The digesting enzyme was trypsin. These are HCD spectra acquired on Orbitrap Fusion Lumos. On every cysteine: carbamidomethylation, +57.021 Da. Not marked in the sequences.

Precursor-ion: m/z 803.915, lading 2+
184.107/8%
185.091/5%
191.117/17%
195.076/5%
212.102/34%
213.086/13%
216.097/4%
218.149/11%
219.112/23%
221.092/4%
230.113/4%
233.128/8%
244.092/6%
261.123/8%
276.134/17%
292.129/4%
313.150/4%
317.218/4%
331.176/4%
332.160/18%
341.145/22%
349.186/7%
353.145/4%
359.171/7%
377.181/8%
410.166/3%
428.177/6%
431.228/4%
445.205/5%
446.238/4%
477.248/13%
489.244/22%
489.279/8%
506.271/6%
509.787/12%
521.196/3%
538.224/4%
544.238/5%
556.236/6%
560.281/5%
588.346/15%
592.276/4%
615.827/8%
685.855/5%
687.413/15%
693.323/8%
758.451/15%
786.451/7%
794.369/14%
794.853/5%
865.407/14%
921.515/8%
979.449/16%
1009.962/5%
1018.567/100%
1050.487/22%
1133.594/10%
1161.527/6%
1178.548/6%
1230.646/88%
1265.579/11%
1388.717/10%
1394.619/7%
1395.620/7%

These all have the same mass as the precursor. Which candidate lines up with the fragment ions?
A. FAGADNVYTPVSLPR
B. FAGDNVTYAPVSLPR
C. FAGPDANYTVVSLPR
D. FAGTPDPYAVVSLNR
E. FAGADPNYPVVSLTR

The peptide is FAGTPDPYAVVSLNR (D). Series b and y, matched ions: 3 for A, 3 for B, 3 for C, 14 for D and 3 for E.

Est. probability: 0.99
What each peak is: int. PD-CO = 185.091 | a_2 = 191.117 | int. AGT-H2O = 212.102 | int. PD = 213.086 | b_2 = 219.112 | int. AGT = 230.113 | int. PY-CO = 233.128 | int. PY = 261.123 | b_3 = 276.134 | int. PYA = 332.160 | a_4 = 349.186 | b_4-H2O = 359.171 | b_4 = 377.181 | int. PYAV = 431.228 | y_4 = 489.279 | y_9^2+ = 509.787 | int. PDPYA = 544.238 | y_5 = 588.346 | y_11^2+ = 615.827 | y_13-H2O^2+ = 685.855 | y_6 = 687.413 | y_7 = 758.451 | y_8 = 921.515 | y_9 = 1018.567 | y_10 = 1133.594 | y_11 = 1230.646 | y_13 = 1388.717